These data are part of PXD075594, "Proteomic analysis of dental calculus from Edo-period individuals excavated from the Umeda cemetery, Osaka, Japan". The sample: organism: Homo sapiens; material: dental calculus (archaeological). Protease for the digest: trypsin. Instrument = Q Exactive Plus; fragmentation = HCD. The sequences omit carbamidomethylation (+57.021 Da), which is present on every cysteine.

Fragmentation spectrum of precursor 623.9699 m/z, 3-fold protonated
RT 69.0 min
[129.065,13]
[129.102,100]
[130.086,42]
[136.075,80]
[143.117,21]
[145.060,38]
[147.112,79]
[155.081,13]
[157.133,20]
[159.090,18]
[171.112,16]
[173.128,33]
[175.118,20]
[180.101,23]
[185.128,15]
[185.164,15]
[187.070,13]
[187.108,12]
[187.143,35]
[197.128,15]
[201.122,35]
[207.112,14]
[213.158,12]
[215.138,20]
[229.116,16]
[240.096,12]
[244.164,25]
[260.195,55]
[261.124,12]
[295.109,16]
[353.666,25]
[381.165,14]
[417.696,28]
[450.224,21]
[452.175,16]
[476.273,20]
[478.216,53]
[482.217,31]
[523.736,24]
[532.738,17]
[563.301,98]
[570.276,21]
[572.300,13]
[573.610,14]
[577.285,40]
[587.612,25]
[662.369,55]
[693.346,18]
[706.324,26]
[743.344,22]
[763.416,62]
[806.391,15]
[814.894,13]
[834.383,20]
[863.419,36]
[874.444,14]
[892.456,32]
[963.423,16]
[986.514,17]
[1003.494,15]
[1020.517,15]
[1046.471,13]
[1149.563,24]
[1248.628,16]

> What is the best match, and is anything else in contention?
GSPGWHVEQETVSSELK
P(correct): 0.99
Not ruled out: none

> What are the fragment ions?
129.102 [y1-H2O], 130.086 [y1-NH3], 145.060 [b2], 147.112 [y1], 159.090 [imm W], 260.195 [y2], 381.165 [GWH internal], 476.273 [y4], 478.216 [PGWH internal], 563.301 [y5], 577.285 [PGWHV internal], 662.369 [y6], 693.346 [y12++], 706.324 [PGWHVE internal], 763.416 [y7], 814.894 [y14++], 863.419 [y15++], 874.444 [y8-H2O], 892.456 [y8], 1003.494 [y9-NH3], 1020.517 [y9], 1149.563 [y10], 1248.628 [y11]

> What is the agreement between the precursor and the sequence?
From the calculated m/z, 623.9708, an error of -1.4 ppm follows.

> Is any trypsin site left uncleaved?
None present.

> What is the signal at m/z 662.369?
The ion y6 gives the peak at m/z 662.369; it corresponds to the last 6 residues (VSSELK), charge 1+.

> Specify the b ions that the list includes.
b2.